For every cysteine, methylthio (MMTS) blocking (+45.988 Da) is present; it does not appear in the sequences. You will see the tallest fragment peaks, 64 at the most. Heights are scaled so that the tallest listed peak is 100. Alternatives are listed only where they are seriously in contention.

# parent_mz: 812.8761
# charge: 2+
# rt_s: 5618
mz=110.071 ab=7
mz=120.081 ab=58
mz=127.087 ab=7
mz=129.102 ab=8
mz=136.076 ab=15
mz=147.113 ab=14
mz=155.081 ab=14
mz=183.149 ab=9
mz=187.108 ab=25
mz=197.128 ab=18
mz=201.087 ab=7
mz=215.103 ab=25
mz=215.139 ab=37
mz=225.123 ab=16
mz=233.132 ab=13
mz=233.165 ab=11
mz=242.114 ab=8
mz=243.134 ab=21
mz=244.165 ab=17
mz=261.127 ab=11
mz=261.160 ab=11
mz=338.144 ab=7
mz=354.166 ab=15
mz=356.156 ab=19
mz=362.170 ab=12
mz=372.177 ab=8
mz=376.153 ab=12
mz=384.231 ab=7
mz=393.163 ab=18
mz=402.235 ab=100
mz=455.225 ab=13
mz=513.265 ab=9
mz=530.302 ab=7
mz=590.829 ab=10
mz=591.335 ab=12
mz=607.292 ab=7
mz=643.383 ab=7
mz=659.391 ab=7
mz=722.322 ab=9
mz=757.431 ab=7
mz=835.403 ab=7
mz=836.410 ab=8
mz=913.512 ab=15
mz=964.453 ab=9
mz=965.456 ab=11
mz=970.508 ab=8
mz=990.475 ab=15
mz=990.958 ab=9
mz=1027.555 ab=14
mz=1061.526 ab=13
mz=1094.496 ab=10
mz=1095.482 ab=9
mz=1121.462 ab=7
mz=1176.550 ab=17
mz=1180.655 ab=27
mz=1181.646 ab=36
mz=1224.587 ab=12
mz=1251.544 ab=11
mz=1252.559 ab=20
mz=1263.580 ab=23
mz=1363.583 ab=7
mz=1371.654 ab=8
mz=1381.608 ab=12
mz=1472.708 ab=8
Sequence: DVFSCNVGNLQPGTK - 99%
Calculated monoisotopic mass: 1623.7385 Da
Mass error: -0.5 ppm
Intensity explained: 37%
Bonds covered: 10 of 14
Observed mass: 1623.738 Da
Annotation:
y1	147.113
y4	402.235
y5	530.302
y6	643.383
y7	757.431
y9	913.512
y10	1027.555
y11	1176.550
y12	1263.580
b2	215.103
b3	362.170
y1-H2O	129.102
y4-H2O	384.231
y5-NH3	513.265
a2	187.108
imm. F	120.081
Probably co-isolated: ELEASEELDTICPK/2 at m/z 811.87, with b2 243.134, y2 244.165, b3 372.177, y3 393.163, y5 607.292, y6 722.322, y7 835.403, y8 964.453

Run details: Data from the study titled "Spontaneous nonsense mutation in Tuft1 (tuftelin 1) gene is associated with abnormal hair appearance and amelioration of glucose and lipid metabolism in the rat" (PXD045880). Organism of origin: Rattus norvegicus. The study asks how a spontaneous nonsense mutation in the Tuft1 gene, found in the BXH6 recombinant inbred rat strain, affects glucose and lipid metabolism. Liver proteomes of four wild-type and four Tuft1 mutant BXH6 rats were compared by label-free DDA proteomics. Experimental condition: strain: BXH6 recombinant inbred; material: liver; genotype: Tuft1 nonsense mutant. The enzyme used for digestion was trypsin. The instrument was Orbitrap Exploris 480, and the fragmentation method was HCD.